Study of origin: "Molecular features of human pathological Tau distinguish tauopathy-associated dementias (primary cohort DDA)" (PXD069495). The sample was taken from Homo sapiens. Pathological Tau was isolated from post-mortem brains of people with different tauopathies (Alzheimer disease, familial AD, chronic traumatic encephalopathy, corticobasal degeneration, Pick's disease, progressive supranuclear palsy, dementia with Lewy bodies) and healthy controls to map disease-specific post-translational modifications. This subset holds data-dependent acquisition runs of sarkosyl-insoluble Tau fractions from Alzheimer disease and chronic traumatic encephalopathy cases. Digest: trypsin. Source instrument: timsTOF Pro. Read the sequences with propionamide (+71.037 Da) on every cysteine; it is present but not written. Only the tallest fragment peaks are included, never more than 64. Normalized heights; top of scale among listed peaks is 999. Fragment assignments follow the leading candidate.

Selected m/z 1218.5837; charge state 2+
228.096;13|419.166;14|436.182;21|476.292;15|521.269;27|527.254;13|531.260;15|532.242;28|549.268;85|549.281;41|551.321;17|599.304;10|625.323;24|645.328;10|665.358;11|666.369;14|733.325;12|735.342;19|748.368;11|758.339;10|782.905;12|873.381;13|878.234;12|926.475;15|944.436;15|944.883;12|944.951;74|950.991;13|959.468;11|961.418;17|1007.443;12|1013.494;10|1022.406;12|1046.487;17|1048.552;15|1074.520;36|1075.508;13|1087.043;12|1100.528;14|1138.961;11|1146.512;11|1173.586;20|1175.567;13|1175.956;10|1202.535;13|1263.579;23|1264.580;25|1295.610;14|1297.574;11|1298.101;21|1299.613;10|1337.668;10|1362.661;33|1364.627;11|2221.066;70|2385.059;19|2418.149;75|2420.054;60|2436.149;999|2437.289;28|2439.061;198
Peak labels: 551.321 [y4]; 665.358 [y5 +N]; 926.475 [y7 +NF]; 1100.528 [y8 +C]; 1263.579 [y9 +Y]; 1362.661 [y10 +V]; 944.436 [y15 2+]; 2221.066 [y18 +YGL]; 436.182 [b4]; 549.268 [b5 +L]; 961.418 [b9]; 1074.520 [b10 +I]; 1173.586 [b11 +V]; 531.260 [b5-H2O]; 532.242 [b5-NH3]; 758.339 [b7-NH3]; 521.269 [a5]; 2436.149 [precursor]; 1264.580 [y9 13C]
Matches:
1. SQYGLPEDAIVYCNFNQLYK, 0.99
Modifications: only the fixed ones
Formula: C111H162N26O34S
Calculated mass: 2435.1467 Da
Precursor mass error: +2.5 ppm
Explained intensity: 61%
Cleavages seen: 10 of 19
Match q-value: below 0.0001
Species: Homo sapiens
Neutral mass: 2435.153 Da